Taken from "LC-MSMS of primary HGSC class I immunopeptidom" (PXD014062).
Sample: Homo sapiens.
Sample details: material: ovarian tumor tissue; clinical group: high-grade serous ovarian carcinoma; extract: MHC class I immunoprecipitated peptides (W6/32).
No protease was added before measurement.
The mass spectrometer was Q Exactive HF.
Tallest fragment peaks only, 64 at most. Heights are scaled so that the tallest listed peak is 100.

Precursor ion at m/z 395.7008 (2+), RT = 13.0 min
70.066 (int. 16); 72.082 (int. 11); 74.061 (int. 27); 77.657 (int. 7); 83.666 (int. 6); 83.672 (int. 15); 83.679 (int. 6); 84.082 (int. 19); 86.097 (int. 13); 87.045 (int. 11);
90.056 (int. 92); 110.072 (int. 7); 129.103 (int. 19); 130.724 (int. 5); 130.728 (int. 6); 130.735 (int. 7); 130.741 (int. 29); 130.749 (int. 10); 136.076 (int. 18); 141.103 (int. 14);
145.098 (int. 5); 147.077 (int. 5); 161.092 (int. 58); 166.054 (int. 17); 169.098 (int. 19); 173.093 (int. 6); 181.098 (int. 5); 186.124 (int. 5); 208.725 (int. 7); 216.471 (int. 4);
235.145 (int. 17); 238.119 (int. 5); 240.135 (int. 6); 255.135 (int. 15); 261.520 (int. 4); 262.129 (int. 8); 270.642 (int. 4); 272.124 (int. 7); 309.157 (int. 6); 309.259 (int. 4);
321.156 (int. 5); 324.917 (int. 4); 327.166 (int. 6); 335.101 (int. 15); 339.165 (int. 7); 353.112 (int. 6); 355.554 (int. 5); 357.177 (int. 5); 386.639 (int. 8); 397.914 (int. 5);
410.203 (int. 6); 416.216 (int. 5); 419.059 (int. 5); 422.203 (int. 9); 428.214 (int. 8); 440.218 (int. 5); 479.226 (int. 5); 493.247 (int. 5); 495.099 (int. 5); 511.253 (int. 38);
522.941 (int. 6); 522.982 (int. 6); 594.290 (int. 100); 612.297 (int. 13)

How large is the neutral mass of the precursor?
789.387 Da, from (m/z − 1.00728) × 2.

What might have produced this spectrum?
APASTTTAA - firm, 99%

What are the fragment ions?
{"90.056": "y1", "161.092": "y2", "169.098": "b2", "240.135": "b3", "327.166": "b4", "428.214": "b5", "309.157": "b4-H2O", "410.203": "b5-H2O", "511.253": "b6-H2O", "612.297": "b7-H2O", "141.103": "a2", "357.177": "internal PAST", "70.066": "P immonium", "74.061": "T immonium"}

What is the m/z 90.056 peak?
The signal at m/z 90.056 is annotated y1: the last residue (A), charge 1+.